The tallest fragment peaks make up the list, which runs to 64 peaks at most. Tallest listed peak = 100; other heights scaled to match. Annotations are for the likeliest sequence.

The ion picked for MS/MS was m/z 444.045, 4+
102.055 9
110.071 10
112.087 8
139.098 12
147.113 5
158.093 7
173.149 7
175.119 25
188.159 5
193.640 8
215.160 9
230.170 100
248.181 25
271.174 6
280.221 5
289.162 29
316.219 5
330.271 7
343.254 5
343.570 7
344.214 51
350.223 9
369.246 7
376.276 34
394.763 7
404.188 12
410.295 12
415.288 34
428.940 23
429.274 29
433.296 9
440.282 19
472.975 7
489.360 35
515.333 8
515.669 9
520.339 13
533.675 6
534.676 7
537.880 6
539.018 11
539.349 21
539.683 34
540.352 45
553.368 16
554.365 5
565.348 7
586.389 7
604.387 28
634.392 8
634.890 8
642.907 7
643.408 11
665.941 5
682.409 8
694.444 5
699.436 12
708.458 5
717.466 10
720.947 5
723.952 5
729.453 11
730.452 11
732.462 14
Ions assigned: 376.276 = y1 +K[TMT6plex], 489.360 = y2 +L, 604.387 = y3 +D, 717.466 = y4 +I, 694.444 = y8^2, 193.640 = b1^2 +[TMT6plex]-R, 699.436 = b4 +ALE, 350.223 = b4^2, 642.907 = b7^2 +K[TMT6plex]ID, 428.940 = b7^3, 440.282 = b2-NH3, 553.368 = b3-NH3, 682.409 = b4-NH3, 520.339 = b5-NH3^2, 634.392 = b7-NH3^2, 102.055 = immonium E, 112.087 = immonium R-NH3, 230.170 = intact tag, 429.274 = b7^3 M+1, 634.890 = b7-NH3^2 M+1, 643.408 = b7^2 M+1
Rank 1: [TMT6plex]-RALEK[TMT6plex]IDLK[TMT6plex] [firm]
Calculated mass: 1772.1492 Da; Intensity explained: 43%; Cleavages seen: 6 of 8; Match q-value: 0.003; Measured neutral mass: 1772.151 Da

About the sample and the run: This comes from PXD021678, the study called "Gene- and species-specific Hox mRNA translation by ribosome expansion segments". Origin (species): Mus musculus. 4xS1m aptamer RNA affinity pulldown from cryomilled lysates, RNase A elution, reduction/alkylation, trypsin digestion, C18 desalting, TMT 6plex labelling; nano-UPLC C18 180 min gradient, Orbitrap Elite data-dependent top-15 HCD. Digestion was done with trypsin. Instrument and fragmentation method: LTQ Orbitrap Elite, HCD.